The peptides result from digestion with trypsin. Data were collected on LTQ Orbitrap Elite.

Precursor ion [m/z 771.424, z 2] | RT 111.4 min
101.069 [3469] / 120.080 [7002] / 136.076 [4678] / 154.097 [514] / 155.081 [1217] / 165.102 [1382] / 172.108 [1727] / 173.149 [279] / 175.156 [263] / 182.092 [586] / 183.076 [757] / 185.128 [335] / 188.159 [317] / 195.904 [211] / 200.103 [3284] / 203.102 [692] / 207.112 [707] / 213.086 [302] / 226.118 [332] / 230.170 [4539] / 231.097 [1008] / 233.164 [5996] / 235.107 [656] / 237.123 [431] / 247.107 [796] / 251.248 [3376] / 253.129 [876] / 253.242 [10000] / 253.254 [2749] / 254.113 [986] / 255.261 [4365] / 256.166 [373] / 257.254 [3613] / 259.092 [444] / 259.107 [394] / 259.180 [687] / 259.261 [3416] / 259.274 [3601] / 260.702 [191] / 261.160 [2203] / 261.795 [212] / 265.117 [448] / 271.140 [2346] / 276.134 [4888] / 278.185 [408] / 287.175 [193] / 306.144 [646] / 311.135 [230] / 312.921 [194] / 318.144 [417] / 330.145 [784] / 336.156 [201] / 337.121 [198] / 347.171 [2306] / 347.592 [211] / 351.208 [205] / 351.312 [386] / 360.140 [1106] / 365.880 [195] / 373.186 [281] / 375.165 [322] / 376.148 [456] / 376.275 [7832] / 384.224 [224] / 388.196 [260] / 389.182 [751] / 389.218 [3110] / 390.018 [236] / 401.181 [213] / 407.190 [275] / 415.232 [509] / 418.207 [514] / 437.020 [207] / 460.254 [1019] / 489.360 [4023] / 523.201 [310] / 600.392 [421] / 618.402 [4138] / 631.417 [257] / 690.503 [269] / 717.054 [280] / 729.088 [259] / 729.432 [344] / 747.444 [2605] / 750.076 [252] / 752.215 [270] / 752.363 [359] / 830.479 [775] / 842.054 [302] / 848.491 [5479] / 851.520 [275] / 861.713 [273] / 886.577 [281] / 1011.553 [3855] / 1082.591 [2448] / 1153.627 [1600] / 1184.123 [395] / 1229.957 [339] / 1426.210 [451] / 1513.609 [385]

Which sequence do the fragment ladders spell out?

From precursor m/z 771.424 and charge 2+, the neutral mass comes to 1540.833 Da.

Series: y; read from: C-terminus; start: water plus a proton (19.018):
y1 376.275: +357.257 = K(+229.16)
y2 489.360: +113.085 = L/I
y3 618.402: +129.042 = E
y4 747.444: +129.042 = E
y5 848.491: +101.047 = T
y6 1011.553: +163.062 = Y
y7 1082.591: +71.038 = A
y8 1153.627: +71.036 = A
Step from the last y ion to MH+: 388.21 = an unassigned stretch

For the b series, read from the N-terminus and start from a proton (1.007):
b2 261.160: +260.153 = perhaps F + L/I (order unknown)
b3 389.218: +128.058 = Q
b4 460.254: +71.036 = A

These steps get as far as [260.153]QAAYTEELK[+229.1629], leaving the gaps open. Read L as L or I.

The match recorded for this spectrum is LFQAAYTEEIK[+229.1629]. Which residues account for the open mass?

The gap of 260.153 is LF, calculated 260.152.
Calculated mass 1540.834 Da; observed 1540.833 Da.

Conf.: 99%
Explained peaks: 101.069 imm. Q | 120.080 imm. F | 136.076 imm. Y | 172.108 int QA-CO | 200.103 int QA | 203.102 int TE-CO | 207.112 int AY-CO | 213.086 int TE-H2O | 230.170 tag ion | 231.097 int TE | 233.164 a_2 | 235.107 int AY | 237.123 int YT-CO | 247.107 int YT-H2O | 259.092 int EE | 261.160 b_2 | 265.117 int YT | 271.140 int QAA | 276.134 int FQ | 306.144 int AAY | 318.144 int AYT-H2O | 336.156 int AYT | 347.171 int FQA | 360.140 int TEE | 376.275 y_1 | 389.218 b_3 | 407.190 int AAYT | 418.207 int FQAA | 460.254 b_4 | 489.360 y_2 | 523.201 int YTEE | 600.392 y_3-H2O | 618.402 y_3 | 729.432 y_4-H2O | 747.444 y_4 | 830.479 y_5-H2O | 848.491 y_5 | 1011.553 y_6 | 1082.591 y_7 | 1153.627 y_8